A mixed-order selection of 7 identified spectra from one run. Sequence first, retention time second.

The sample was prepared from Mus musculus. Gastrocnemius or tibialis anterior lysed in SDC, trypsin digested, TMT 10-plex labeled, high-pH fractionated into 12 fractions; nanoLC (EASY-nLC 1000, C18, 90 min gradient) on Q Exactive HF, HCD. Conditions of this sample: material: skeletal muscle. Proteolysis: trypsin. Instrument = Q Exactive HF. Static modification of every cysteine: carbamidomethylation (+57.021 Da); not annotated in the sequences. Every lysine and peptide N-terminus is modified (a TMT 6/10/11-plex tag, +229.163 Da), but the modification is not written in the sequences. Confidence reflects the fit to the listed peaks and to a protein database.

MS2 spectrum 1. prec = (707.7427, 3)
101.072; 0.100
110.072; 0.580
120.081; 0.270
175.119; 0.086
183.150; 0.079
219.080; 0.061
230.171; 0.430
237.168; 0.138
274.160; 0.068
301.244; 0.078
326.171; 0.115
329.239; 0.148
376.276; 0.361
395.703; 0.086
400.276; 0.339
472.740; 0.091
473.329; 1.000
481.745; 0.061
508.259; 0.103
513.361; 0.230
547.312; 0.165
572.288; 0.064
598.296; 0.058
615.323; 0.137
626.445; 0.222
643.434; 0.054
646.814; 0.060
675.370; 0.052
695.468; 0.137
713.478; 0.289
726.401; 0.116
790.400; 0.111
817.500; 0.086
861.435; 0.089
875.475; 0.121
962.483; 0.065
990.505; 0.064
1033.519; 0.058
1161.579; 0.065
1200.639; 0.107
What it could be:
1. VALLSHAPLDFLPNTQR | confident, 99%
Annotation:
101.072; 0.100 <Imm-Q>
110.072; 0.580 <Imm-H>
120.081; 0.270 <Imm-F>
175.119; 0.086 <y1>
183.150; 0.079 <n/a>
219.080; 0.061 <n/a>
230.171; 0.430 <intact tag>
237.168; 0.138 <n/a>
274.160; 0.068 <n/a>
301.244; 0.078 <a1>
326.171; 0.115 <internal PLD>
329.239; 0.148 <b1>
376.276; 0.361 <n/a>
395.703; 0.086 <n/a>
400.276; 0.339 <b2>
472.740; 0.091 <n/a>
473.329; 1.000 <n/a>
481.745; 0.061 <n/a>
508.259; 0.103 <n/a>
513.361; 0.230 <b3>
547.312; 0.165 <n/a>
572.288; 0.064 <n/a>
598.296; 0.058 <y5-NH3>
615.323; 0.137 <y5>
626.445; 0.222 <b4>
643.434; 0.054 <n/a>
646.814; 0.060 <n/a>
675.370; 0.052 <n/a>
695.468; 0.137 <b5-H2O>
713.478; 0.289 <b5>
726.401; 0.116 <n/a>
790.400; 0.111 <n/a>
817.500; 0.086 <n/a>
861.435; 0.089 <n/a>
875.475; 0.121 <y7>
962.483; 0.065 <n/a>
990.505; 0.064 <y8>
1033.519; 0.058 <n/a>
1161.579; 0.065 <n/a>
1200.639; 0.107 <y10>
Likely interfering peptide: VAM(+15.99)QDATAQMAM(+15.99)LQFISSGLPK, 4+, precursor 707.88. Ions: y1 376.28, y2 473.33, b3 547.31, y4 643.43, b4 675.37, b5 790.40, y6 817.50, b6 861.44, b7 962.48, b8 1033.52, b9 1161.58
RT (min): 84.5

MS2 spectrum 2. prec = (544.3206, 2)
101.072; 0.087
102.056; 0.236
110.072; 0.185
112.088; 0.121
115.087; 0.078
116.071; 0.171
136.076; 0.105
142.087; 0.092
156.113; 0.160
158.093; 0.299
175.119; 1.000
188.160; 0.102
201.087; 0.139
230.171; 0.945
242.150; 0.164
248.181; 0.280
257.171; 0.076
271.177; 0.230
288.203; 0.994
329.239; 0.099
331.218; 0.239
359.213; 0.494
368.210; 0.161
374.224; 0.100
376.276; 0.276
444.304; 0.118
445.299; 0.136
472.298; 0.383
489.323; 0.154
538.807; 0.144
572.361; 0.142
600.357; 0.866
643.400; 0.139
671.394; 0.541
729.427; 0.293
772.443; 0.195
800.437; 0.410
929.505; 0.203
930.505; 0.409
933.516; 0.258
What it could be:
1. ELQAEIR | probable, 85%
2. ELQAELR | unlikely, 15%
The I/L forms fit the peaks equally well.
Annotation, assuming the first:
101.072; 0.087 <Imm-Q>
102.056; 0.236 <Imm-E>
110.072; 0.185 <n/a>
112.088; 0.121 <Imm-R-NH3>
115.087; 0.078 <n/a>
116.071; 0.171 <n/a>
136.076; 0.105 <n/a>
142.087; 0.092 <n/a>
156.113; 0.160 <n/a>
158.093; 0.299 <y1-NH3>
175.119; 1.000 <y1>
188.160; 0.102 <n/a>
201.087; 0.139 <internal AE>
230.171; 0.945 <intact tag>
242.150; 0.164 <internal LQ>
248.181; 0.280 <n/a>
257.171; 0.076 <n/a>
271.177; 0.230 <y2-NH3>
288.203; 0.994 <y2>
329.239; 0.099 <n/a>
331.218; 0.239 <a1>
359.213; 0.494 <b1>
368.210; 0.161 <n/a>
374.224; 0.100 <n/a>
376.276; 0.276 <n/a>
444.304; 0.118 <a2>
445.299; 0.136 <n/a>
472.298; 0.383 <b2>
489.323; 0.154 <n/a>
538.807; 0.144 <n/a>
572.361; 0.142 <a3>
600.357; 0.866 <b3>
643.400; 0.139 <a4>
671.394; 0.541 <b4>
729.427; 0.293 <y6>
772.443; 0.195 <a5>
800.437; 0.410 <b5>
929.505; 0.203 <n/a>
930.505; 0.409 <n/a>
933.516; 0.258 <n/a>
RT (min): 33.5

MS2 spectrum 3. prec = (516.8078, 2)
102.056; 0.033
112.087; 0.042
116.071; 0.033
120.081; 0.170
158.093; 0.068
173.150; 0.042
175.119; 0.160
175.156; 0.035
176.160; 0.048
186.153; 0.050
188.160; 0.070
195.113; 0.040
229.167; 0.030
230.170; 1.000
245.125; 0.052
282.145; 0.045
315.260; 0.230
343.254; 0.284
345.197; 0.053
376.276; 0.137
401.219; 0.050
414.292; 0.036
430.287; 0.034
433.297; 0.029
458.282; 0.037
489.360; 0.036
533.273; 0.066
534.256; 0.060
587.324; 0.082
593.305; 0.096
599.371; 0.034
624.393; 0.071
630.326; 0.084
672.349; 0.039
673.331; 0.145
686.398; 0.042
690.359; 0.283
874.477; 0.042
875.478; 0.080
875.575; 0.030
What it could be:
1. LPPSFSR | confident, 98%
Annotation:
102.056; 0.033 <n/a>
112.087; 0.042 <Imm-R-NH3>
116.071; 0.033 <n/a>
120.081; 0.170 <Imm-F>
158.093; 0.068 <y1-NH3>
173.150; 0.042 <n/a>
175.119; 0.160 <y1>
175.156; 0.035 <n/a>
176.160; 0.048 <n/a>
186.153; 0.050 <n/a>
188.160; 0.070 <n/a>
195.113; 0.040 <internal PP>
229.167; 0.030 <n/a>
230.170; 1.000 <intact tag>
245.125; 0.052 <y2-NH3>
282.145; 0.045 <internal PPS>
315.260; 0.230 <a1>
343.254; 0.284 <b1>
345.197; 0.053 <n/a>
376.276; 0.137 <n/a>
401.219; 0.050 <n/a>
414.292; 0.036 <n/a>
430.287; 0.034 <n/a>
433.297; 0.029 <n/a>
458.282; 0.037 <n/a>
489.360; 0.036 <n/a>
533.273; 0.066 <n/a>
534.256; 0.060 <n/a>
587.324; 0.082 <n/a>
593.305; 0.096 <y5>
599.371; 0.034 <n/a>
624.393; 0.071 <b4>
630.326; 0.084 <n/a>
672.349; 0.039 <y6-H2O>
673.331; 0.145 <y6-NH3>
686.398; 0.042 <n/a>
690.359; 0.283 <y6>
874.477; 0.042 <n/a>
875.478; 0.080 <n/a>
875.575; 0.030 <n/a>
RT (min): 40.7

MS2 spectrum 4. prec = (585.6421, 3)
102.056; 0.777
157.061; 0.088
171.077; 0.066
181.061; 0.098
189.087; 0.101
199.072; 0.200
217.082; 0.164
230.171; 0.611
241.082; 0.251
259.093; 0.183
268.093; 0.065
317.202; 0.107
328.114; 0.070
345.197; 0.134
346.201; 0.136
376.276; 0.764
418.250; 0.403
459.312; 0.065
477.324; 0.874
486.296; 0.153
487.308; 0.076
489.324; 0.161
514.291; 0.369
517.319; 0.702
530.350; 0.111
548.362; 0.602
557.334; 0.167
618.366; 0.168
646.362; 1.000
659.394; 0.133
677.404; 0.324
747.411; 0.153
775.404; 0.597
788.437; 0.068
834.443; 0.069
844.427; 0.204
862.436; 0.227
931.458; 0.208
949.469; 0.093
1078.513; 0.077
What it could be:
1. STVEESSEEATK | confident, 99%
Annotation:
102.056; 0.777 <Imm-E>
157.061; 0.088 <n/a>
171.077; 0.066 <n/a>
181.061; 0.098 <n/a>
189.087; 0.101 <internal ES-CO>
199.072; 0.200 <internal ES-H2O>
217.082; 0.164 <internal ES>
230.171; 0.611 <intact tag>
241.082; 0.251 <internal EE-H2O>
259.093; 0.183 <internal EE>
268.093; 0.065 <n/a>
317.202; 0.107 <b1>
328.114; 0.070 <n/a>
345.197; 0.134 <n/a>
346.201; 0.136 <n/a>
376.276; 0.764 <y1>
418.250; 0.403 <b2>
459.312; 0.065 <y2-H2O>
477.324; 0.874 <y2>
486.296; 0.153 <n/a>
487.308; 0.076 <n/a>
489.324; 0.161 <a3>
514.291; 0.369 <n/a>
517.319; 0.702 <b3>
530.350; 0.111 <y3-H2O>
548.362; 0.602 <y3>
557.334; 0.167 <n/a>
618.366; 0.168 <a4>
646.362; 1.000 <b4>
659.394; 0.133 <y4-H2O>
677.404; 0.324 <y4>
747.411; 0.153 <a5>
775.404; 0.597 <b5>
788.437; 0.068 <y5-H2O>
834.443; 0.069 <a6>
844.427; 0.204 <b6-H2O>
862.436; 0.227 <b6>
931.458; 0.208 <b7-H2O>
949.469; 0.093 <b7>
1078.513; 0.077 <b8>
RT (min): 27.7

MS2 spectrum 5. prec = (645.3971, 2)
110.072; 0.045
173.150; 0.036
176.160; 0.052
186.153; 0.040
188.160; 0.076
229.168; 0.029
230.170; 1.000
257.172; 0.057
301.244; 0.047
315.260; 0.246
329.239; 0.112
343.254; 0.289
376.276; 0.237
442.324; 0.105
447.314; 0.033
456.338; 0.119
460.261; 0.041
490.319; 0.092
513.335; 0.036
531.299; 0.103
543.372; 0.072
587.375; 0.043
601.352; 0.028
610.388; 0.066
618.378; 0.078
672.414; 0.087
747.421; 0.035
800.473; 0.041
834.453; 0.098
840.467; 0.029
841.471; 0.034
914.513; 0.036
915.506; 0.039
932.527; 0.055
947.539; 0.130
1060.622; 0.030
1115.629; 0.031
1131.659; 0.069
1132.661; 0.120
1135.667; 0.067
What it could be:
1. ILSEQNK | confident, 99%
Annotation:
110.072; 0.045 <n/a>
173.150; 0.036 <n/a>
176.160; 0.052 <n/a>
186.153; 0.040 <n/a>
188.160; 0.076 <n/a>
229.168; 0.029 <n/a>
230.170; 1.000 <intact tag>
257.172; 0.057 <n/a>
301.244; 0.047 <n/a>
315.260; 0.246 <a1>
329.239; 0.112 <n/a>
343.254; 0.289 <b1>
376.276; 0.237 <y1>
442.324; 0.105 <n/a>
447.314; 0.033 <n/a>
456.338; 0.119 <b2>
460.261; 0.041 <n/a>
490.319; 0.092 <y2>
513.335; 0.036 <n/a>
531.299; 0.103 <n/a>
543.372; 0.072 <b3>
587.375; 0.043 <n/a>
601.352; 0.028 <y3-NH3>
610.388; 0.066 <n/a>
618.378; 0.078 <y3>
672.414; 0.087 <b4>
747.421; 0.035 <y4>
800.473; 0.041 <b5>
834.453; 0.098 <y5>
840.467; 0.029 <n/a>
841.471; 0.034 <n/a>
914.513; 0.036 <b6>
915.506; 0.039 <n/a>
932.527; 0.055 <n/a>
947.539; 0.130 <y6>
1060.622; 0.030 <n/a>
1115.629; 0.031 <n/a>
1131.659; 0.069 <n/a>
1132.661; 0.120 <n/a>
1135.667; 0.067 <n/a>
RT (min): 36.2

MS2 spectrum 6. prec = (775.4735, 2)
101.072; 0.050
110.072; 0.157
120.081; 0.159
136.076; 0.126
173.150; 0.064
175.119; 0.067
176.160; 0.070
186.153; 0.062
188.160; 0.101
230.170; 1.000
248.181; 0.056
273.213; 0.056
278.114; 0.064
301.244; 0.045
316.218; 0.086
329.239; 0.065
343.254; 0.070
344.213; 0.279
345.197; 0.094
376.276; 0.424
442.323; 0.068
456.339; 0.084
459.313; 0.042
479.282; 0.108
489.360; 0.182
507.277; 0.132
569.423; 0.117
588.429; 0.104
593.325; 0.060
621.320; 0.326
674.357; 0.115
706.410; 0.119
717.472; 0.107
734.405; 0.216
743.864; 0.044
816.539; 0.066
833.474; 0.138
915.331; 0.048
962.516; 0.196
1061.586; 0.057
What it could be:
1. NYNLVEVLK | confident, 99%
Annotation:
101.072; 0.050 <n/a>
110.072; 0.157 <n/a>
120.081; 0.159 <n/a>
136.076; 0.126 <Imm-Y>
173.150; 0.064 <n/a>
175.119; 0.067 <n/a>
176.160; 0.070 <n/a>
186.153; 0.062 <n/a>
188.160; 0.101 <n/a>
230.170; 1.000 <intact tag>
248.181; 0.056 <n/a>
273.213; 0.056 <n/a>
278.114; 0.064 <internal YN>
301.244; 0.045 <n/a>
316.218; 0.086 <a1>
329.239; 0.065 <n/a>
343.254; 0.070 <n/a>
344.213; 0.279 <b1>
345.197; 0.094 <n/a>
376.276; 0.424 <y1>
442.323; 0.068 <n/a>
456.339; 0.084 <n/a>
459.313; 0.042 <n/a>
479.282; 0.108 <a2>
489.360; 0.182 <y2>
507.277; 0.132 <b2>
569.423; 0.117 <n/a>
588.429; 0.104 <y3>
593.325; 0.060 <a3>
621.320; 0.326 <b3>
674.357; 0.115 <n/a>
706.410; 0.119 <a4>
717.472; 0.107 <y4>
734.405; 0.216 <b4>
743.864; 0.044 <n/a>
816.539; 0.066 <y5>
833.474; 0.138 <b5>
915.331; 0.048 <n/a>
962.516; 0.196 <b6>
1061.586; 0.057 <b7>
RT (min): 67.8

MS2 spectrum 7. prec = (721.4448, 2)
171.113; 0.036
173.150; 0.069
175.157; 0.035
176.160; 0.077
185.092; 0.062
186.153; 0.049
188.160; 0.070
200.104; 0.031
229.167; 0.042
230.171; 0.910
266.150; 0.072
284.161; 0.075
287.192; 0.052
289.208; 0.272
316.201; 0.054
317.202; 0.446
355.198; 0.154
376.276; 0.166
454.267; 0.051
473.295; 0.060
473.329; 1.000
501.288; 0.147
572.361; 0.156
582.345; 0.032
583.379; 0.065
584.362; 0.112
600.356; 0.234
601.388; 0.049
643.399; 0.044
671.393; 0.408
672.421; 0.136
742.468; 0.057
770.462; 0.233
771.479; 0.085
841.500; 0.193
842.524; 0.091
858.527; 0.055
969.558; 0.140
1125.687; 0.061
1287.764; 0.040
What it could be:
1. SPSVAVAQPK | confident, 99%
Annotation:
171.113; 0.036 <internal VA>
173.150; 0.069 <n/a>
175.157; 0.035 <n/a>
176.160; 0.077 <n/a>
185.092; 0.062 <internal PS>
186.153; 0.049 <n/a>
188.160; 0.070 <n/a>
200.104; 0.031 <internal AQ>
229.167; 0.042 <n/a>
230.171; 0.910 <intact tag>
266.150; 0.072 <internal PSV-H2O>
284.161; 0.075 <internal PSV>
287.192; 0.052 <n/a>
289.208; 0.272 <a1>
316.201; 0.054 <n/a>
317.202; 0.446 <b1>
355.198; 0.154 <internal PSVA>
376.276; 0.166 <y1>
454.267; 0.051 <internal PSVAV>
473.295; 0.060 <a3>
473.329; 1.000 <y2>
501.288; 0.147 <b3>
572.361; 0.156 <a4>
582.345; 0.032 <b4-H2O>
583.379; 0.065 <y3-H2O>
584.362; 0.112 <y3-NH3>
600.356; 0.234 <b4>
601.388; 0.049 <y3>
643.399; 0.044 <a5>
671.393; 0.408 <b5>
672.421; 0.136 <y4>
742.468; 0.057 <a6>
770.462; 0.233 <b6>
771.479; 0.085 <n/a>
841.500; 0.193 <b7>
842.524; 0.091 <y6>
858.527; 0.055 <n/a>
969.558; 0.140 <b8>
1125.687; 0.061 <y9>
1287.764; 0.040 <n/a>
RT (min): 34.2